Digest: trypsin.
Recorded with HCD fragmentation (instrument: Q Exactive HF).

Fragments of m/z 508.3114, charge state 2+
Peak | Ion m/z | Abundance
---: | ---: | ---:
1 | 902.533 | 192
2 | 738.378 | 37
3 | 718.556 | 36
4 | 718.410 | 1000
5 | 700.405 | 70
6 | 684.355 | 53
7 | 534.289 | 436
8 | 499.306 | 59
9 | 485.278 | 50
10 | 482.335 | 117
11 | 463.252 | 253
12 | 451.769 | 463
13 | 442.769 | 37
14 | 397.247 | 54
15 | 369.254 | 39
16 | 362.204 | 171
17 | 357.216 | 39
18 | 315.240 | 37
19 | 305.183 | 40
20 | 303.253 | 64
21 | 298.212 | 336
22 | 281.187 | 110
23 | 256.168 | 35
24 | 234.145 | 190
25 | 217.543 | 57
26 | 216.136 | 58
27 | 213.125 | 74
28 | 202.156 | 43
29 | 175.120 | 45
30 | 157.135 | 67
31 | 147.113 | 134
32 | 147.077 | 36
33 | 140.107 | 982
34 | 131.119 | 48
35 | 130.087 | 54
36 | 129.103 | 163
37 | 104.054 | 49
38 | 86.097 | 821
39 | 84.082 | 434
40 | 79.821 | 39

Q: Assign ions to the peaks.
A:
K-NH3 immonium: 84.082
L/I immonium: 86.097
y1-H2O: 129.103
y1-NH3: 130.087
y1: 147.113
y2-H2O: 216.136
y2: 234.145
int(K(+56.03)A): 256.168
b2-NH3: 281.187
b2: 298.212
y3: 305.183
int(K(+56.03)AT): 357.216
y4: 362.204
y8-H2O++: 442.769
y8++: 451.769
y5: 463.252
b3: 482.335
precursor-H2O++: 499.306
y6: 534.289
y7-H2O: 700.405
y7: 718.410
y8: 902.533

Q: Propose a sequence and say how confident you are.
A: LK(+56.03)K(+56.03)ATGASK
How sure: 90%